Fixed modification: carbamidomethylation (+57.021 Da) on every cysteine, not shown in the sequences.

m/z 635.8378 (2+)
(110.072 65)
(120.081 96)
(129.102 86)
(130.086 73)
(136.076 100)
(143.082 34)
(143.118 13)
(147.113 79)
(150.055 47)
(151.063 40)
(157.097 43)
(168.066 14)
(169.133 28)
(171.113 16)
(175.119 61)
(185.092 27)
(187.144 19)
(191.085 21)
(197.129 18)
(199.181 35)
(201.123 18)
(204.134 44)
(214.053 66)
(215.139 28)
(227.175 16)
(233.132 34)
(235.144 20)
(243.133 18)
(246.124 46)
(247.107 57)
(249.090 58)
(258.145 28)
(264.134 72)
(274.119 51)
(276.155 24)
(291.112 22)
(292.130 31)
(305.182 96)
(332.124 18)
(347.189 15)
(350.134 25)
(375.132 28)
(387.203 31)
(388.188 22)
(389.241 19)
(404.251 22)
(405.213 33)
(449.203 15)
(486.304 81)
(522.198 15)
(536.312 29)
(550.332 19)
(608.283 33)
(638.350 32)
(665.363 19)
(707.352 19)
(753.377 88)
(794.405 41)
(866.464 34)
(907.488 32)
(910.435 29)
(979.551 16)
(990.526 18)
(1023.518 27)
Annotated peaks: 120.081 is imm F; 129.102 is y1-18; 130.086 is y1-17; 136.076 is imm Y; 147.113 is y1; 204.134 is y2; 258.145 is internal-VTG; 264.134 is a2; 274.119 is b2-18; 292.130 is b2; 305.182 is y3; 332.124 is internal-N[Deamidated]SF-18; 350.134 is internal-N[Deamidated]SF; 387.203 is b3-18; 388.188 is b3-17; 404.251 is y4; 405.213 is b3; 449.203 is internal-N[Deamidated]SFV; 638.350 is y6; 753.377 is y7; 866.464 is y8; 979.551 is y9
Candidate sequences: {"QYLIN[Deamidated]SFVTGK": "99%"}
Molecular formula: C59H91N13O18; Calculated monoisotopic mass: 1269.6605 Da; Mass error: +0.4 ppm; Cleavages seen: 8 of 10; Stretches of unproven order: Q1-Y2, S6-F7

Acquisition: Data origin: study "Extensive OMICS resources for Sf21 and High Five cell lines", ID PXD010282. Species listed for the study: Spodoptera frugiperda and Trichoplusia ni. The proteins were cleaved with trypsin. Processing: isotope clusters collapsed and converted to charge 1; other peaks left as measured.